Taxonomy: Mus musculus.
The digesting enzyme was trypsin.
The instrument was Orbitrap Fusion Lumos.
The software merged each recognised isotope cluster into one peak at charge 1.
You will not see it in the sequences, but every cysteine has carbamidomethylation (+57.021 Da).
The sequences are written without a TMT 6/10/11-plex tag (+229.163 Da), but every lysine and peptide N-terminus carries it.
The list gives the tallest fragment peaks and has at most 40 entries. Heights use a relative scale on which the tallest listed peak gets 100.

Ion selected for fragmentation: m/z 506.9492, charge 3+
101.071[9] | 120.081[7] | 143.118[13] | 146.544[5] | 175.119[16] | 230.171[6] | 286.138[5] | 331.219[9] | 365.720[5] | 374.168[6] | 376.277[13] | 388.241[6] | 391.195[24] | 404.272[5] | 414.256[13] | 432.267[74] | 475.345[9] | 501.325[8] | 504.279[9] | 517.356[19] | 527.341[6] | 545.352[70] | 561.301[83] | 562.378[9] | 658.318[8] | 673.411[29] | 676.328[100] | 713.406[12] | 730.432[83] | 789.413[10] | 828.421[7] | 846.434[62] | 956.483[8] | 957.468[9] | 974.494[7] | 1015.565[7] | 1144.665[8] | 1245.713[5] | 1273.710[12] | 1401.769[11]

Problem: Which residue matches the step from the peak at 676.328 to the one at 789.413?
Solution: For a gap of 113.085, the match is leucine or isoleucine (L/I), with residue mass 113.084.

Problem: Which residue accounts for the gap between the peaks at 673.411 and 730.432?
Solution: With a residue mass of 57.021, glycine (G) matches the gap of 57.021.

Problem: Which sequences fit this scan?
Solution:
- TTIQGLDGLSER	99%

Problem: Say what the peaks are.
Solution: 676.328 y6, 730.432 b5, 561.301 y5, 432.267 b2, 545.352 b3, 846.434 y8, 673.411 b4, 391.195 y3, 517.356 a3, 175.119 y1, 414.256 b2-H2O, 713.406 b5-NH3, 789.413 y7, 101.071 immonium Q, 331.219 b1, 957.468 y9-NH3, 504.279 y4, 956.483 y9-H2O, 658.318 y6-H2O, 828.421 y8-H2O, 1015.565 b8, 974.494 y9, 230.171 intact tag, 374.168 y3-NH3, 527.341 b3-H2O, 404.272 a2

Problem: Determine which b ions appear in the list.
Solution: b1, b2, b3, b4, b5 and b8.

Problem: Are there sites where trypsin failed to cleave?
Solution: There are none.

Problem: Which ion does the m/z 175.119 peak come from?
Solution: The identity of the m/z 175.119 peak is y1: the last residue (R), charge 1+.